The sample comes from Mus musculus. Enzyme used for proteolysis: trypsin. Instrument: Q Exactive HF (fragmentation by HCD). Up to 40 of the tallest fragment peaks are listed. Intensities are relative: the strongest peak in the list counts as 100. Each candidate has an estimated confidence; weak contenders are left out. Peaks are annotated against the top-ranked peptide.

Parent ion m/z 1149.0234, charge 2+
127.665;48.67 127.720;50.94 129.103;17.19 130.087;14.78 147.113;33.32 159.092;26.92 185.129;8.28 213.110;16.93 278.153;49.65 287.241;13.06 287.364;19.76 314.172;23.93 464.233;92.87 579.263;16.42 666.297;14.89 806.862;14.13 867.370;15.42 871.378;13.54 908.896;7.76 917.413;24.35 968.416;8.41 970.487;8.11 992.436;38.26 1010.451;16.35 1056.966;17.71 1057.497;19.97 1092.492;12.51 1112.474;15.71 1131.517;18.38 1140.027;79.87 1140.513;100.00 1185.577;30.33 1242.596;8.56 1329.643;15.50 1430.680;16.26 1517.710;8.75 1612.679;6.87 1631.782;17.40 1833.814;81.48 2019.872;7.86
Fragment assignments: y1 at 147.113, y2 at 278.153, y3 at 464.233, y4 at 579.263, y5 at 666.297, y7 at 867.370, y8 at 968.416, y10 at 1112.474, y14^2 at 806.862, y15^2 at 871.378, y17^2 at 992.436, y18^2 at 1056.966, y19^2 at 1092.492, b2 at 185.129, b3 at 314.172, b8 at 970.487, b10 at 1185.577, b11 at 1242.596, b12 at 1329.643, b13 at 1430.680, b14 at 1517.710, b17 at 1833.814, b17^2 at 917.413, b18 at 2019.872, b18^2 at 1010.451, y1-H2O at 129.103, y1-NH3 at 130.087, b17-NH3^2 at 908.896, p-H2O^2 at 1140.027, p-NH3^2 at 1140.513, imm(W) at 159.092
Sequence: IAELEEERSQGSTSNSDWMK
Assignment confidence: almost certain, 99%
Competing matches: nothing close
Elemental formula: C94H149N27O38S | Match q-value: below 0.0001 | Source protein: Microtubule-associated protein 1B (Map1b, P14873) | Residues: 328-347 | Protein's organism: Mus musculus | Neutral mass: 2296.032 Da | Stretches of unproven order: L4-E5, E7-R8, S9-Q10